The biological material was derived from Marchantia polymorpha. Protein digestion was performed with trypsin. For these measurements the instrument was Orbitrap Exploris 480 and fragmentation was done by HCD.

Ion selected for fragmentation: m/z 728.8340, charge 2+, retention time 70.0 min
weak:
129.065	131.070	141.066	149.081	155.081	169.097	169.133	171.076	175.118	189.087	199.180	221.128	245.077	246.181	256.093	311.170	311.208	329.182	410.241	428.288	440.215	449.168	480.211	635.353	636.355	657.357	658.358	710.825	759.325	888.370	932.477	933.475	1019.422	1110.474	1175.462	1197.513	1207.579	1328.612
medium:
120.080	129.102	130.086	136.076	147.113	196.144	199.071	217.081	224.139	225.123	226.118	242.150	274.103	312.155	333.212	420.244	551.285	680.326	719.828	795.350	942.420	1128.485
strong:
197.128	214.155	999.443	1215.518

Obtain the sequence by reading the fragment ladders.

From precursor m/z 728.8340 and charge 2+, the neutral mass comes to 1455.653 Da.

y ions read from the C-terminal end; the starting point is water plus a proton (19.018):
y1 147.113: +128.095 = K
y2 246.181: +99.068 = V
y3 333.212: +87.031 = S
y4 420.244: +87.032 = S
y5 551.285: +131.041 = M
y6 680.326: +129.041 = E
y7 795.350: +115.024 = D
y8 942.420: +147.070 = F
y9 999.443: +57.023 = G
y10 1128.485: +129.042 = E
y11 1215.518: +87.033 = S
y12 1328.612: +113.094 = L/I
Remainder from the last y ion to MH+: 128.05 = Q

b fragments, read from the N-terminus, starting with one proton (1.007):
b2 242.150: +241.143 = possibly L/I + Q (order not shown)
b3 329.182: +87.032 = S

The match is QLSEGFDEMSSVK (calculated mass 1455.655 Da). Telling L from I takes more than these masses.

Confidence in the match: very strong, 99%
Annotation: a2 = 214.155, y11 = 1215.518, y9 = 999.443, precursor-H2O^2 = 719.828, y1 = 147.113, y7 = 795.350, y4 = 420.244, y1-H2O = 129.102, y5 = 551.285, b2 = 242.150, internal SE = 217.081, y6 = 680.326, internal SEG = 274.103, b2-H2O = 224.139, y1-NH3 = 130.086, y10 = 1128.485, b3-NH3 = 312.155, y8 = 942.420, Imm-F = 120.080, y3 = 333.212, internal SE-H2O = 199.071, b2-NH3 = 225.123, b8-H2O = 888.370, internal SE-CO = 189.087, b3-H2O = 311.170, y2 = 246.181, b7-H2O = 759.325, y10-H2O = 1110.474, b4-H2O = 440.215, y12 = 1328.612, internal DE = 245.077, internal SEG-H2O = 256.093, b3 = 329.182, internal EGFD = 449.168, y11-H2O = 1197.513